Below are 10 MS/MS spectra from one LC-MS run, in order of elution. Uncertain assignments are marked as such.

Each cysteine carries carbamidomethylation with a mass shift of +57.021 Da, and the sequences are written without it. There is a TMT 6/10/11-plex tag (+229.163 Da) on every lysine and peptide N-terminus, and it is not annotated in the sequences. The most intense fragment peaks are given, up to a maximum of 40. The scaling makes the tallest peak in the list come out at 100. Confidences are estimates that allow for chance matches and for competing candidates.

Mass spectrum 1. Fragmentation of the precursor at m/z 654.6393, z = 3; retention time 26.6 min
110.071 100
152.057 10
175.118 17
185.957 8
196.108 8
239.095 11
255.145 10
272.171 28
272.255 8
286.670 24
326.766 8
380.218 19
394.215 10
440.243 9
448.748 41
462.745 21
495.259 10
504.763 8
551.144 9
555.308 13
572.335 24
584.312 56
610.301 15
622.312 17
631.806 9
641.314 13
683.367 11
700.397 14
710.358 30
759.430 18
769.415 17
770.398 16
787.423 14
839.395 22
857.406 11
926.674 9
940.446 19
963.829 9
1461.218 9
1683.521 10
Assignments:
y1	175.12
y2	272.17
y5	584.31
b3	572.34
b3^2	286.67
b5	700.40
b6	787.42
b6^2	394.22
b7^2	462.75
y2-17	255.15
y7-98	710.36
y8-98	839.40
y9-98	940.45
b3-17	555.31
b5-17	683.37
b6-18	769.42
b6-17	770.40
a6	759.43
immonium H	110.07
Best candidate: RADAGSHTEGS[Phospho]PSQPR
Assignment confidence: confident
Theoretical neutral mass: 1960.8955 Da
Measured neutral mass: 1960.896 Da

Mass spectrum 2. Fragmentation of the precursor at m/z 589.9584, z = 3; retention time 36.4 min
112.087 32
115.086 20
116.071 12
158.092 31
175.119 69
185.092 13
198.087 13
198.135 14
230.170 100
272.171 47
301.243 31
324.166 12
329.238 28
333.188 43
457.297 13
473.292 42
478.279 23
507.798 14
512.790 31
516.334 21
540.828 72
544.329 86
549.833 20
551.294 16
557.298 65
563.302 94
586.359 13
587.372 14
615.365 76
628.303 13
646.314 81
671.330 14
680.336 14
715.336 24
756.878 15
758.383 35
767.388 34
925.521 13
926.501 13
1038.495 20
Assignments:
y1	175.12
y3	333.19
y6	646.31
b1	329.24
b3	473.29
b4	544.33
b5	615.37
b8^2	478.28
y1-17	158.09
y6-18	628.30
y7-98	715.34
y14-98^2	671.33
b9-98^2	512.79
a1	301.24
a4	516.33
a5	587.37
prec-98^3	557.30
PS internal	185.09
immonium R-17	112.09
tag ion	230.17
Best candidate: VGSAAPSRS[Phospho]PSETGR
Assignment confidence: confident
Theoretical neutral mass: 1766.8515 Da
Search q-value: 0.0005
Measured neutral mass: 1766.853 Da

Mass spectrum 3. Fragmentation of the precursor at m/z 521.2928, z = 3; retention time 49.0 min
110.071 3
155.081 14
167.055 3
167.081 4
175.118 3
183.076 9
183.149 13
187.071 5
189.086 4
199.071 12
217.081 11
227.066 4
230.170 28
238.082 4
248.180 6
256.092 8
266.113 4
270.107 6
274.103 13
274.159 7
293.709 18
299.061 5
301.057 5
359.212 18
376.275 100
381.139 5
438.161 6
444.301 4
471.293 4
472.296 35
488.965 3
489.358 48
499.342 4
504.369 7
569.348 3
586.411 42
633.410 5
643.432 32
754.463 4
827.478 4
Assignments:
y1	376.28
y2	489.36
y3	586.41
y3^2	293.71
b1	359.21
b2	472.30
b3	569.35
a2	444.30
tag ion	230.17
Best candidate: EIPT[Phospho]PEPLK
Assignment confidence: confident
Theoretical neutral mass: 1560.8570 Da
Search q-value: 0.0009
Measured neutral mass: 1560.857 Da

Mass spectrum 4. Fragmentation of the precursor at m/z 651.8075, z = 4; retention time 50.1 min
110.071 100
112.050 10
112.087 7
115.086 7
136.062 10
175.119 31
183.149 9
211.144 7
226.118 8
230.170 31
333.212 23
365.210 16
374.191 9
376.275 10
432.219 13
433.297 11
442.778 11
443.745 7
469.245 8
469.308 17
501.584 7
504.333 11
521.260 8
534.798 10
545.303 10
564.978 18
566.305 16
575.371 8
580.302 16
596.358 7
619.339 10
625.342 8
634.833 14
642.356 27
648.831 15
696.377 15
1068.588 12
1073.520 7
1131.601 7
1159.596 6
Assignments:
y1	175.12
y4	432.22
y5	545.30
y6	642.36
b5^2	443.75
b7	1159.60
b7^2	580.30
b8^2	648.83
y11-98	1073.52
a7	1131.60
PL-28 internal	183.15
PL internal	211.14
immonium H	110.07
immonium R-17	112.09
tag ion	230.17
Best candidate: IREEELCHHSSSST[Phospho]PLAADR
Assignment confidence: doubtful
Runners-up: IREEELCHHS[Phospho]SSSTPLAADR, doubtful; IREEELCHHSS[Phospho]SSTPLAADR, doubtful; IREEELCHHSSS[Phospho]STPLAADR, doubtful
Same sequence; the site is what is uncertain.
Measured neutral mass: 2603.201 Da

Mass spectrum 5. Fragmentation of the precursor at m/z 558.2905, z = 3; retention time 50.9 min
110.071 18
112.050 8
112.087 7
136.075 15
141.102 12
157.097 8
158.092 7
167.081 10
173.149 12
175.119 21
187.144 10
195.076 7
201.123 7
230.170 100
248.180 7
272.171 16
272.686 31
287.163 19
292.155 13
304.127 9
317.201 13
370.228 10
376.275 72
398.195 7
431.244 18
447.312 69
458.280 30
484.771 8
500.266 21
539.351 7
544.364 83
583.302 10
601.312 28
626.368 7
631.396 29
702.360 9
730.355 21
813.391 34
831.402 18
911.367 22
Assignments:
y1	376.28
y2	447.31
y3	544.36
y3^2	272.69
y4	631.40
b1	317.20
b2	431.24
b3-98	500.27
b4-98	601.31
b5-98	730.36
b6-98	831.40
b6-18	911.37
LS internal	201.12
tag ion	230.17
Best candidate: SNS[Phospho]TETLSPAK
Assignment confidence: leaning
Runners-up: SNST[Phospho]ETLSPAK, doubtful
Same sequence; the site is what is uncertain.
Measured neutral mass: 1671.850 Da

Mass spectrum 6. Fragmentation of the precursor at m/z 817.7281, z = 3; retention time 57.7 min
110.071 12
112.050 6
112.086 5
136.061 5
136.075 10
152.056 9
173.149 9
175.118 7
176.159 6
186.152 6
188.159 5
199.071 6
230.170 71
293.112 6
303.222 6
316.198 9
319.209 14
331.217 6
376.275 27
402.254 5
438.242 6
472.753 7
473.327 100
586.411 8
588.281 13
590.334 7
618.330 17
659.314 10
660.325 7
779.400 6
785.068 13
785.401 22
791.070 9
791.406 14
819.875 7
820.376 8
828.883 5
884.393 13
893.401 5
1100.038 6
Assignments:
y1	376.28
y2	473.33
y3	586.41
b1	331.22
b2	402.25
b4	618.33
b6^2	438.24
b7-98^2	472.75
b13-98^2	819.88
b14-98^2	884.39
a1	303.22
a4	590.33
prec-98^3	785.07
EY internal	293.11
immonium R-17	112.09
immonium Y	136.08
tag ion	230.17
prec-98^3 isotope	785.40
b13-98^2 isotope	820.38
Best candidate: TASETRS[Phospho]EGSEYEEIPK
Assignment confidence: leaning
Runners-up: TASETRSEGS[Phospho]EYEEIPK, doubtful; TASET[Phospho]RSEGSEYEEIPK, doubtful
Same sequence; the site is what is uncertain.
Measured neutral mass: 2450.162 Da

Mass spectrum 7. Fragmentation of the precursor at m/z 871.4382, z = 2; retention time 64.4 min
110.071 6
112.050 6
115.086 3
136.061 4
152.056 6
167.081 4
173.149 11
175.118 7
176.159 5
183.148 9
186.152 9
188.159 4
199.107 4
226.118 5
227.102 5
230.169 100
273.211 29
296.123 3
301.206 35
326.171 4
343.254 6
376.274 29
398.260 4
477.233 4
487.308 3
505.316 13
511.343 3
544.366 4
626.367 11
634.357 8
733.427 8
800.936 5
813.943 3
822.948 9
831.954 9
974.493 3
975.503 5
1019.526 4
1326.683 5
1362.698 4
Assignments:
y1	376.27
y2	505.32
y3	634.36
y4	733.43
b1	301.21
b2	398.26
b3	511.34
b4	626.37
y2-18	487.31
a1	273.21
PID internal	326.17
tag ion	230.17
Best candidate: APIDT[Phospho]SDVEEK
Assignment confidence: tentative
Runners-up: APIDTS[Phospho]DVEEK, tentative
Same sequence; the site is what is uncertain.
Measured neutral mass: 1740.862 Da

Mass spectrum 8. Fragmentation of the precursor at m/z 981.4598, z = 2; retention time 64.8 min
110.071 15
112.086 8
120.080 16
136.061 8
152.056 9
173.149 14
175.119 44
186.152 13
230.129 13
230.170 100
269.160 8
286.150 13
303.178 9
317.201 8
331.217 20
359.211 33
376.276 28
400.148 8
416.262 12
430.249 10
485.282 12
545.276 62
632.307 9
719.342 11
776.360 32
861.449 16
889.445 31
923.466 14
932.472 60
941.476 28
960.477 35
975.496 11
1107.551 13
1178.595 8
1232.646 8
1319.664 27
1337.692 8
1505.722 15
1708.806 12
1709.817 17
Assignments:
y1	175.12
y2	303.18
y3	416.26
b1	359.21
b2	430.25
b3	545.28
b4	632.31
b5	719.34
b6	776.36
b7	889.45
b8	960.48
b9	1107.55
b10	1178.60
y2-17	286.15
y4-98	485.28
y9-98	975.50
y12-98	1232.65
y13-98	1319.66
y15-98	1505.72
a1	331.22
a7	861.45
prec-98^2	932.47
immonium R-17	112.09
immonium F	120.08
tag ion	230.17
Best candidate: EADSSGLAFASNS[Phospho]LQR
Assignment confidence: fairly confident
Runners-up: EADSSGLAFAS[Phospho]NSLQR, doubtful
Same sequence; the site is what is uncertain.
Theoretical neutral mass: 1960.9094 Da
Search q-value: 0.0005
Measured neutral mass: 1960.905 Da

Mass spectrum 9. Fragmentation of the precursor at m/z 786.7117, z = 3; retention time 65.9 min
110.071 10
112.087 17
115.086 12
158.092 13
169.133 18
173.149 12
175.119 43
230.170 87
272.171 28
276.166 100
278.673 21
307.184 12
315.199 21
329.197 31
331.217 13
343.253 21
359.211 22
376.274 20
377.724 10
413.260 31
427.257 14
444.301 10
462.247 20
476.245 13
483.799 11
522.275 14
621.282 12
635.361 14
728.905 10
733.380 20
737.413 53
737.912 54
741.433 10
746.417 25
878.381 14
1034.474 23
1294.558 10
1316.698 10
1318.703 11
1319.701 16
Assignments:
y1	175.12
y2	276.17
y5	621.28
y7	878.38
y9	1034.47
y11	1294.56
b6^2	476.25
y1-17	158.09
b3-98^2	278.67
b4-98^2	329.20
b5-98^2	377.72
b6-98^2	427.26
b7-98^2	483.80
immonium R-17	112.09
tag ion	230.17
Best candidate: RTS[Phospho]TPVIMEGVQEETDTR
Assignment confidence: tentative
Runners-up: RT[Phospho]STPVIMEGVQEETDTR, doubtful; RTST[Phospho]PVIMEGVQEETDTR, doubtful
Same sequence; the site is what is uncertain.
Measured neutral mass: 2357.113 Da

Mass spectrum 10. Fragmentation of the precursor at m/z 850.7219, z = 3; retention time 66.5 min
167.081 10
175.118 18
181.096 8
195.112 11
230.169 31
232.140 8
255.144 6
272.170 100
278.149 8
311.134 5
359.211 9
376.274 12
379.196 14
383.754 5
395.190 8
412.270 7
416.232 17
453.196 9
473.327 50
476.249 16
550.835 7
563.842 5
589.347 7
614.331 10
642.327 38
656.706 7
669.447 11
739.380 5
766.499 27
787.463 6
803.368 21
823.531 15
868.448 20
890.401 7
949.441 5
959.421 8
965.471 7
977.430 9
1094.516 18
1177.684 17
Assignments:
y1	175.12
y2	272.17
y8	868.45
b2	416.23
b7	803.37
b8	890.40
b9	977.43
y2-17	255.14
b9-18	959.42
a9	949.44
tag ion	230.17
Best candidate: ADGGTGDSSPS[Phospho]PGSSLPSPLSDPR
Assignment confidence: tentative
Runners-up: ADGGTGDSSPSPGSS[Phospho]LPSPLSDPR, doubtful; ADGGTGDSSPSPGS[Phospho]SLPSPLSDPR, doubtful; ADGGTGDSS[Phospho]PSPGSSLPSPLSDPR, doubtful
Same sequence; the site is what is uncertain.
Measured neutral mass: 2549.144 Da

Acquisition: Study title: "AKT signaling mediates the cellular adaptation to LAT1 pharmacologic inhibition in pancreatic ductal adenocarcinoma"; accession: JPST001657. Species sampled: Homo sapiens. The protein sample was treated with trypsin for digestion. MS used: Q Exactive.